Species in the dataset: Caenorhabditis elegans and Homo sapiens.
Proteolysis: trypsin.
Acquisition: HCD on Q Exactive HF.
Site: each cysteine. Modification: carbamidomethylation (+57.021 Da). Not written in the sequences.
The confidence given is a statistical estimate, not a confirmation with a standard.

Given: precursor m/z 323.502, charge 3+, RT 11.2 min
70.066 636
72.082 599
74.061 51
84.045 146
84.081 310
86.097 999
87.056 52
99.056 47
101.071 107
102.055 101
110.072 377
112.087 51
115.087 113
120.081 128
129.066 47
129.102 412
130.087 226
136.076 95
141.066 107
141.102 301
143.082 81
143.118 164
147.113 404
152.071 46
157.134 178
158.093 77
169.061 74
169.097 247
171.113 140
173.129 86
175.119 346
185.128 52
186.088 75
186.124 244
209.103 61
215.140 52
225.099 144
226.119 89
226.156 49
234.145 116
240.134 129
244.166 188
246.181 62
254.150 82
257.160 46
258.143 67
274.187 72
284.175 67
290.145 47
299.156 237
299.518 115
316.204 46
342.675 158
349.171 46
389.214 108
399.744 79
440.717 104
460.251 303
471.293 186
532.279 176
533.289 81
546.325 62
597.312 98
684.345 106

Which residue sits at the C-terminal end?
The residue is arginine (R).

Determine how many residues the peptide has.
Residues: 9.

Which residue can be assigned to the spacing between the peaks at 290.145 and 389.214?
Gap: 99.069 | Match: valine (V) | Residue mass: 99.068

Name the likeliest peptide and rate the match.
ANVSHAVDR (99%)

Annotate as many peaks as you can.
72.082 -> imm V, 87.056 -> imm N, 110.072 -> imm H, 112.087 -> imm R-NH3, 158.093 -> a2, 169.061 -> b2-NH3, 175.119 -> y1, 186.088 -> b2, 257.160 -> a3, 290.145 -> y2, 299.156 -> y5 2+, 342.675 -> y6 2+, 389.214 -> y3, 440.717 -> y8-NH3 2+, 460.251 -> y4, 597.312 -> y5, 684.345 -> y6